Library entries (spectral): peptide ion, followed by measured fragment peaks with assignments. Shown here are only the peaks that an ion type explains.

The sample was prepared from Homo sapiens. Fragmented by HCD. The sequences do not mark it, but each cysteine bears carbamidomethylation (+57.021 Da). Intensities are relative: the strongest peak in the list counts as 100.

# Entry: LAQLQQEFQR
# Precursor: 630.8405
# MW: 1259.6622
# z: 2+
m/z (Th)   INTENSITY  label
120.081    4          F immonium
157.134    26         a2
158.093    3          y1-17
175.120    24         y1
185.129    28         b2
200.104    19         internal-AQ
214.155    10         internal-QL-28
240.099    11         internal-QE-18
242.151    14         internal-QL
257.125    3          internal-QQ
258.108    4          internal-QE
276.135    2          internal-FQ
285.193    3          a3
286.152    5          y2-17
295.177    2          b3-18
296.161    2          b3-17
303.178    18         y2
313.188    68         b3
370.210    7          internal-QLQ
398.277    4          a4
405.179    2          internal-QEF
409.202    7          y6-18(2+)
409.698    5          y6-17(2+)
426.272    9          b4
433.222    3          y3-17
450.247    35         y3
529.775    45         y8-18(2+)
537.303    2          b5-17
538.778    2          y8(2+)
554.332    3          b5
561.279    3          y4-18
562.269    3          y4-17
565.785    2          y9-17(2+)
579.291    40         y4
622.328    2          precursor-17(2+)
689.341    7          y5-18
690.323    14         y5-17
707.349    77         y5
817.397    14         y6-18
818.381    26         y6-17
835.408    100        y6
931.467    7          y7-17
948.492    99         y7
1058.550   3          y8-18
1059.526   16         y8-17
1076.552   29         y8
1130.559   2          y9-17
1147.592   12         y9
$$$$
Chance of being right: 99%

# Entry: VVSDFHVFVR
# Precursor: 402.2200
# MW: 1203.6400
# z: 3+
m/z (Th)   INTENSITY  label
110.073    23         H immonium
120.082    23         F immonium
158.094    4          y1-17
159.114    1          internal-VS-28
171.151    59         a2
175.073    3          internal-SD-28
175.121    27         y1
187.109    1          internal-VS
199.146    10         b2
203.068    5          internal-SD
209.142    8          internal-HV-28
219.151    3          internal-VF-28
237.137    9          internal-HV
247.147    5          internal-VF
257.141    6          internal-FH-28
257.165    6          y2-17
274.189    9          y2
284.127    4          internal-VSD-18
285.137    31         internal-FH
302.137    5          internal-VSD
329.198    54         y5(2+)
384.207    8          internal-FHV
400.167    4          internal-DFH
404.232    4          y3-17
421.260    59         y3
460.247    5          y7(2+)
487.199    13         internal-SDFH
494.756    5          y8-18(2+)
503.301    3          y4-17
503.763    28         y8(2+)
520.329    100        y4
544.294    2          y9-18(2+)
553.301    4          y9(2+)
640.361    1          y5-17
657.389    40         y5
804.459    13         y6
919.490    4          y7
1006.525   4          y8
$$$$
Chance of being right: 90%